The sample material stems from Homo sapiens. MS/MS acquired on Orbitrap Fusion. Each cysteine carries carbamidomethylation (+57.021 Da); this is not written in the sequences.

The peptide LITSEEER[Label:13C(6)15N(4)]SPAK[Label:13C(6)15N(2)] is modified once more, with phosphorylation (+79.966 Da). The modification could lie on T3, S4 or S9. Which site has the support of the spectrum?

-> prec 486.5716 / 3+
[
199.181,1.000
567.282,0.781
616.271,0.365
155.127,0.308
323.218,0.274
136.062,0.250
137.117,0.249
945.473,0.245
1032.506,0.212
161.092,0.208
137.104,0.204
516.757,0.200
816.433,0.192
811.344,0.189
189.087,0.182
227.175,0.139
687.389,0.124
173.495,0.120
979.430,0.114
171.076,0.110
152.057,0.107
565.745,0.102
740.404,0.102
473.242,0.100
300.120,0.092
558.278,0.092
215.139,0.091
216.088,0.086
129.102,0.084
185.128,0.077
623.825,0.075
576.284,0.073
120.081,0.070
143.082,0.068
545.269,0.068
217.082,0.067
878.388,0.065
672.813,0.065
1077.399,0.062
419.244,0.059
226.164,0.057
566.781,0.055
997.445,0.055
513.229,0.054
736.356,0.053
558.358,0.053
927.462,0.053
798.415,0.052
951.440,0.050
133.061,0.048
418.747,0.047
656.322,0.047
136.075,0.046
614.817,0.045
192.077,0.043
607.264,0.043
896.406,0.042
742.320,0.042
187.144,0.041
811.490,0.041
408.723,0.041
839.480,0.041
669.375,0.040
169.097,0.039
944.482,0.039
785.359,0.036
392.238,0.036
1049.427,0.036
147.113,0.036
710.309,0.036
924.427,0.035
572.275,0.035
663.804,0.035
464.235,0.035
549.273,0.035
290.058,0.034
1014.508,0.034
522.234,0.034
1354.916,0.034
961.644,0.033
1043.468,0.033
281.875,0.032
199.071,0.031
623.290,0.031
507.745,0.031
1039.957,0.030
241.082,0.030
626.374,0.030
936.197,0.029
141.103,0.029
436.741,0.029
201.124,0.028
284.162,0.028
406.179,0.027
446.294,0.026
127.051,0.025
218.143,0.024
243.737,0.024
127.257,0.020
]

Modification at S9 explains y_8++ at 522.234, y_5 at 656.322 and y_6 at 785.359; modification at S4 does not. What is seen for y_9++ at 565.745, y_5 at 656.322 and y_6 at 785.359 fits S9 and does not fit T3. The modification is on S9: LITSEEER[Label:13C(6)15N(4)]S[Phospho]PAK[Label:13C(6)15N(2)].

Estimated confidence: 0.99
Peak assignments:
a_2: 199.181
y_10-H3PO4++: 567.282
y_10++: 616.271
y_1: 155.127
y_3: 323.218
y_1-H2O: 137.117
y_8-H3PO4: 945.473
y_9-H3PO4: 1032.506
TS-CO internal: 161.092
y_9-H3PO4++: 516.757
y_7-H3PO4: 816.433
TS internal: 189.087
b_2: 227.175
y_6-H3PO4: 687.389
TS-H2O internal: 171.076
y_9++: 565.745
y_8-H3PO4++: 473.242
IT internal: 215.139
y_11-H3PO4++: 623.825
SE internal: 217.082
y_11++: 672.813
y_2: 226.164
y_8-H2O++: 513.229
y_5: 656.322
y_10-H2O++: 607.264
y_7-H2O: 896.406
IT-CO internal: 187.144
y_7-H3PO4++: 408.723
PA internal: 169.097
y_6: 785.359
y_4-H3PO4: 392.238
y_11-H2O++: 663.804
y_8++: 522.234
SE-H2O internal: 199.071
PA-CO internal: 141.103